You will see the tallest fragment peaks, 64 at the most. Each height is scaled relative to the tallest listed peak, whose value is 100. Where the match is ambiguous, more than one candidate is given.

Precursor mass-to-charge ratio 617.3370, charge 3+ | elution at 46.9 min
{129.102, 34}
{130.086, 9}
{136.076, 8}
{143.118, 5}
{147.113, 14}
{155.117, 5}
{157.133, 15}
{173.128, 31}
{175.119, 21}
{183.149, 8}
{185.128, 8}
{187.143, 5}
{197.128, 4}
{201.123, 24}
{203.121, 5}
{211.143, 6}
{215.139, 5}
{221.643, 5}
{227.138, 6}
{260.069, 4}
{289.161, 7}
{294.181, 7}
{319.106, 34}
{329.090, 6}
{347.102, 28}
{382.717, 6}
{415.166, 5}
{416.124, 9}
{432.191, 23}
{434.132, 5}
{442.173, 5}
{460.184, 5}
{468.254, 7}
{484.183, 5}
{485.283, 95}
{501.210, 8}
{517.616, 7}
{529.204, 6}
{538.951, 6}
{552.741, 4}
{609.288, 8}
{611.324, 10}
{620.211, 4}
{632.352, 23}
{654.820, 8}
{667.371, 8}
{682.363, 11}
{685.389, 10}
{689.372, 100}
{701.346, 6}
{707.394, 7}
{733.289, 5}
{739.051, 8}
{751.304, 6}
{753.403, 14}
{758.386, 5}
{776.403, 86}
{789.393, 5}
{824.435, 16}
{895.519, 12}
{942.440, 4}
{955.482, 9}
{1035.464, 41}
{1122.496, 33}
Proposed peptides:
#1 GIKGDITPLMAAANGGHVK (confidence 90%)
Chemical formula: C80H136N24O24S
Calculated mass: 1848.9880 Da
Share of listed intensity explained: 26%
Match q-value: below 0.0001
Protein: Ankyrin repeat domain-containing protein 17 (ANKRD17, O75179)
Taxon: Homo sapiens
Order not fixed by the main ion series: G1-K3, G4-T7, P8-L9, N14-V18
Peak assignments: y1-H2O 129.102; y1-NH3 130.086; a2 143.118; y1 147.113; b8-H2O(2+) 382.717; y6 611.324; b7-H2O 667.371; y7 682.363; b7 685.389; y8 753.403; y16(2+) 776.403; y9 824.435; b9 895.519; y10 955.482

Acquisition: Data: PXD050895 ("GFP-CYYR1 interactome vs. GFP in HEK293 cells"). The sample was obtained from Homo sapiens. Conditions of this sample: strain: HEK293; material: cell lysate; extract: GFP-Trap affinity pull-down. Cleavage enzyme: trypsin. Fragmentation was carried out by HCD, with Q Exactive HF-X as the instrument.